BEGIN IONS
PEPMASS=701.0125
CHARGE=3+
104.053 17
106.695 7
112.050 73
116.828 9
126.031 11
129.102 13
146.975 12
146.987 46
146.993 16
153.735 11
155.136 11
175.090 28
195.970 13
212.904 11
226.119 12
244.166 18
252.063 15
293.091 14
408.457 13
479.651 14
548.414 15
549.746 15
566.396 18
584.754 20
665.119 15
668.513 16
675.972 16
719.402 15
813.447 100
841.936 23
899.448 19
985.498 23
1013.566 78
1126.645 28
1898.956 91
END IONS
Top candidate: MATDDNNNVITVPNKETPK
Confidence in the match: highly likely
Mods: none | Elemental formula: C87H145N25O33S | Share of listed intensity explained: 51% | Bonds covered: 8 of 18 | Source protein: Collagen alpha-3(VI) chain (A0A913YU04) | Residues: 1418-1436 | Protein's organism: Exaiptasia diaphana | Precursor neutral mass: 2100.016 Da | Residues whose order the peaks leave open: D5-V9, T11-V12, P13-T17, P18-K19
Peaks accounted for:
* 104.053 = imm. M
* 129.102 = y1-H2O+
* 175.090 = a2+
* 244.166 = y2+
* 813.447 = y7+
* 841.936 = y15++
* 899.448 = y16++
* 985.498 = y18++
* 1013.566 = y9+
* 1126.645 = y10+
* 1898.956 = y17+

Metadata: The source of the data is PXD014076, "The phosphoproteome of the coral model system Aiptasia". Taxon: Exaiptasia diaphana. Phosphoproteomics of the sea anemone Aiptasia comparing aposymbiotic (symbiont-free) and symbiotic anemones. Proteolysis was carried out with trypsin. Fragment peaks have been charge-reduced to 1+ wherever their charge could be determined.